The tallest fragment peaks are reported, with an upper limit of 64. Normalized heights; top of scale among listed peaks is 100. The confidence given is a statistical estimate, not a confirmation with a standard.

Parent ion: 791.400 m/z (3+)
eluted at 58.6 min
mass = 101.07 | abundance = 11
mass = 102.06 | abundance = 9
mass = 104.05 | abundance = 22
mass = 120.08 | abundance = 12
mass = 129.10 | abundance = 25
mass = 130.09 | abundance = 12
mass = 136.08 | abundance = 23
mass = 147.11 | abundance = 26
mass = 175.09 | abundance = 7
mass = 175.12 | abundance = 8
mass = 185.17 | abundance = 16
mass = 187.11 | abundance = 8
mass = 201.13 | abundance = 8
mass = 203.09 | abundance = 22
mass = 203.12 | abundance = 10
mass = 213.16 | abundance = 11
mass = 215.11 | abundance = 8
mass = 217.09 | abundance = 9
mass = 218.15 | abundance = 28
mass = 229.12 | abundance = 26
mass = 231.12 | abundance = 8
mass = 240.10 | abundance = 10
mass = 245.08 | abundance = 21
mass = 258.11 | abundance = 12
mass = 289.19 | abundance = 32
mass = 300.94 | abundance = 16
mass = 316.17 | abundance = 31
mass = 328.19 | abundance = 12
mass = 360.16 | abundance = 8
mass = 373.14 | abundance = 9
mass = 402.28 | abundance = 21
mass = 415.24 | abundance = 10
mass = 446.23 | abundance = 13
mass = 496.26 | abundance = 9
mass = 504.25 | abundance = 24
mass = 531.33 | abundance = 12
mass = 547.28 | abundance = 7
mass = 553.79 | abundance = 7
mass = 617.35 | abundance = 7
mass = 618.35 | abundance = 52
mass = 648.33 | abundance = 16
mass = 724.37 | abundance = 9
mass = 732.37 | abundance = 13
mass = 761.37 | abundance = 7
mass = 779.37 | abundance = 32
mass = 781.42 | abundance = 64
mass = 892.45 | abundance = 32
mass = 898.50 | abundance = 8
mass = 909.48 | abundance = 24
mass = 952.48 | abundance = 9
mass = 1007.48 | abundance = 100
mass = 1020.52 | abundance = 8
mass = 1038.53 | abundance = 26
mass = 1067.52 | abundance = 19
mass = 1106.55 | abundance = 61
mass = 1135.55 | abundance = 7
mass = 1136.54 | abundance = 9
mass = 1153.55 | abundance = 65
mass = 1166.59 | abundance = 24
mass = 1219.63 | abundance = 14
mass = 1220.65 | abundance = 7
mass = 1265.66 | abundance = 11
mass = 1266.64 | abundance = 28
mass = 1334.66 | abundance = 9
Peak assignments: 147.11 y1 +K, 218.15 y2 +A, 289.19 y3 +A, 402.28 y4 +L, 531.33 y5 +E, 618.35 y6 +S, 781.42 y7 +Y, 909.48 y8 +Q, 1038.53 y9 +E, 1153.55 y10 +D, 1266.64 y11 +L, 446.23 b4, 547.28 b5 +T, 648.33 b6 +T, 779.37 b7 +M, 892.45 b8 +L, 1007.48 b9 +D, 504.25 b9²⁺, 1106.55 b10 +V, 553.79 b10²⁺, 1219.63 b11 +L, 1334.66 b12 +D, 732.37 b13²⁺ +E, 129.10 y1-H2O, 130.09 y1-NH3, 201.13 y2-NH3, 1020.52 y9-H2O, 1135.55 y10-H2O, 215.11 b4-NH3²⁺, 761.37 b7-H2O, 185.17 int. VL-CO, 213.16 int. VL, 217.09 int. TD, 229.12 int. LD, 240.10 int. EQ-H2O, 245.08 int. DE, 258.11 int. EQ, 328.19 int. LDV, 360.16 int. MLD, 373.14 int. DEQ, 101.07 Q immonium, 102.06 E immonium, 104.05 M immonium, 136.08 Y immonium
Ranking:
- KTTDTTMLDVLDEQYSELAAK - 99%
Molecular formula: C101H166N24O39S
Matched intensity: 80%
Cleavages seen: 17 of 20
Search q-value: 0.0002
Protein match: DNA replication and repair protein RecF (recF, A0A1D2LGQ6)
Neutral mass: 2371.178 Da

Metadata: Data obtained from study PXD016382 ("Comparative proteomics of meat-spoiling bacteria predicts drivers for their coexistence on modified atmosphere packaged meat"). Proteolysis: trypsin. The mass spectrometer used was Q Exactive HF-X, with HCD as the fragmentation method.